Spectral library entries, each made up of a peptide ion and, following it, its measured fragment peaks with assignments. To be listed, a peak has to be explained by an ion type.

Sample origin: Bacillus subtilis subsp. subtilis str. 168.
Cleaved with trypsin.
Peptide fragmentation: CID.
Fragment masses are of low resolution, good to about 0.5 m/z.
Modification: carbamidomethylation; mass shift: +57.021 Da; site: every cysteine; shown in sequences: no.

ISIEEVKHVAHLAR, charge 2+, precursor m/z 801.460
  359.3 ... 97 = y3
  496.4 ... 289 = y4
  516.0 ... 96 = y9²⁺
  567.4 ... 706 = y5
  568.4 ... 133 = y5 iso1
  571.7 ... 106 = y10-H2O²⁺
  580.6 ... 188 = y10²⁺
  653.3 ... 131 = b6-H2O
  666.5 ... 637 = y6
  667.5 ... 209 = y6 iso1
  671.5 ... 130 = b6
  701.5 ... 214 = y12²⁺
  745.1 ... 303 = y13²⁺
  792.8 ... 483 = precursor-H2O²⁺
  918.7 ... 445 = b8-H2O
  931.7 ... 1000 = y8
  932.7 ... 369 = y8 iso1
  1030.8 ... 317 = y9
  1031.7 ... 219 = y9 iso1
  1035.7 ... 337 = b9
  1036.8 ... 169 = b9 iso1
  1106.8 ... 273 = b10
  1107.8 ... 117 = b10 iso1
  1159.9 ... 187 = y10
  1243.9 ... 105 = b11
  1356.9 ... 106 = b12
  1427.9 ... 120 = b13
  1429.0 ... 112 = b13 iso1
Match confidence: high

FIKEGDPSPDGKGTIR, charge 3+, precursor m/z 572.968
  261.2 ... 27 = b2
  422.5 ... 142 = y8²⁺
  446.4 ... 33 = y4
  486.4 ... 117 = b9²⁺
  505.4 ... 85 = y10-H2O²⁺
  514.5 ... 1000 = y10²⁺
  518.4 ... 26 = b4
  600.4 ... 27 = y12²⁺
  631.6 ... 33 = y6
  665.1 ... 118 = y13²⁺ or b13²⁺
  690.4 ... 390 = b6
  691.4 ... 102 = b6 iso1
  729.2 ... 140 = y14²⁺
  843.6 ... 44 = y8
Match confidence: high

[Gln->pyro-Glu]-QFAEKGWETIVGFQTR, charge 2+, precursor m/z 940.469
  608.3 ... 585 = y5
  644.4 ... 97 = b6
  707.4 ... 460 = y6
  711.6 ... 360 = y12²⁺
  802.5 ... 109 = a7 or y7-H2O
  811.5 ... 108 = y14²⁺
  820.6 ... 193 = y7
  821.6 ... 90 = y7 iso1
  921.6 ... 397 = y8
  1050.6 ... 362 = y9
  1051.6 ... 218 = y9 iso1
  1155.7 ... 114 = b10-H2O
  1236.8 ... 338 = y10
  1293.8 ... 1000 = y11
  1294.9 ... 161 = y11 iso1
Match confidence: high